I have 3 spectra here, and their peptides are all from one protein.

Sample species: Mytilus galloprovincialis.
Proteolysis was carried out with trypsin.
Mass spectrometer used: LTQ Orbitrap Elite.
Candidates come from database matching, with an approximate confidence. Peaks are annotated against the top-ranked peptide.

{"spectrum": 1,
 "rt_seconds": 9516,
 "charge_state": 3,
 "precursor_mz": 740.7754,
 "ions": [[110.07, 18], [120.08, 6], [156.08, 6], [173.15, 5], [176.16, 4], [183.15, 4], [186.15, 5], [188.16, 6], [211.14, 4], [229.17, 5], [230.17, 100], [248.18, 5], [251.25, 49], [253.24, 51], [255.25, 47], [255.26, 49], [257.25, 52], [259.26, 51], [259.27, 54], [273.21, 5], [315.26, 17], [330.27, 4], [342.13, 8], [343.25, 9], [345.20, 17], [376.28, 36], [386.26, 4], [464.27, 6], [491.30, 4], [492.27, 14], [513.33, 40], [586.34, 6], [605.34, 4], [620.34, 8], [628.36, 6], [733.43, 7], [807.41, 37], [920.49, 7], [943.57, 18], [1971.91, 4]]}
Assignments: 376.28 y1 | 491.30 y2 | 620.34 y3 | 733.43 y4 | 943.57 y6 | 345.20 b1 | 492.27 b2 | 605.34 b3 | 807.41 b5 | 920.49 b6 | 464.27 a2 | 120.08 immonium F | 230.17 whole tag
Best match: (+229.16)-DFISDIK(+229.16)PILEDK(+229.16), probability 0.99

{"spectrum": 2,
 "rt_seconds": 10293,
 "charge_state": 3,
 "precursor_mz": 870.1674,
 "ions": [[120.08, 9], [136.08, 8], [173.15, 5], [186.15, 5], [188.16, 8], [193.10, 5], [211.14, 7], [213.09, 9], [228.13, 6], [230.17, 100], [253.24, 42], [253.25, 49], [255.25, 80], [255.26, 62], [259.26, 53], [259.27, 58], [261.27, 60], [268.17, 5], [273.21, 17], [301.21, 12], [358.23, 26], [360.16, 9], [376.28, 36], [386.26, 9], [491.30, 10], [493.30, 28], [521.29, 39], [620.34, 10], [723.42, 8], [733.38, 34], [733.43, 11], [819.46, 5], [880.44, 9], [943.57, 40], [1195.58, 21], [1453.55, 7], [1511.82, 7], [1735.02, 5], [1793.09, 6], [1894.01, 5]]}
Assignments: 376.28 y1 | 491.30 y2 | 620.34 y3 | 733.43 y4 | 943.57 y6 | 301.21 b1 | 358.23 b2 | 521.29 b3 | 733.38 b5 | 880.44 b6 | 1195.58 b9 | 273.21 a1 | 493.30 a3 | 360.16 internal PDF | 120.08 immonium F | 136.08 immonium Y | 230.17 whole tag
Best match: (+229.16)-AGYPDFISDIK(+229.16)PILEDK(+229.16), probability 0.99

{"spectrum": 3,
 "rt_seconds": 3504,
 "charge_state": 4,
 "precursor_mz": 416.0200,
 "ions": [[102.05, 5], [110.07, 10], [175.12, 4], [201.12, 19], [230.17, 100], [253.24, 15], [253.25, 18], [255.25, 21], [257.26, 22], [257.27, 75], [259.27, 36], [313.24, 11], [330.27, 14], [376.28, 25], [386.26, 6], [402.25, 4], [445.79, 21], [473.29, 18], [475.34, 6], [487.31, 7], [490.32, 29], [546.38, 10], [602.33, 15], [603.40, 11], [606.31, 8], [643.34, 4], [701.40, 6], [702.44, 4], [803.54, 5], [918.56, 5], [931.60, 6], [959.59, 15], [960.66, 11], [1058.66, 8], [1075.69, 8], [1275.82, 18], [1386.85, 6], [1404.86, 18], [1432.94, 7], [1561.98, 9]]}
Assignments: 376.28 y1 | 490.32 y2 | 603.40 y3 | 960.66 y4 | 1075.69 y5 | 1432.94 y6 | 1561.98 y7 | 701.40 b4 | 1058.66 b5 | 473.29 y2-NH3 | 201.12 a2 | 602.33 internal EK(+229.16)D | 959.59 internal EK(+229.16)DK(+229.16) | 102.05 immonium E | 230.17 whole tag
Best match: VEK(+229.16)DK(+229.16)LNK(+229.16), probability 0.99

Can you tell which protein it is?
Vitellogenin (MGAL_10B083961, A0A8B6F3S5).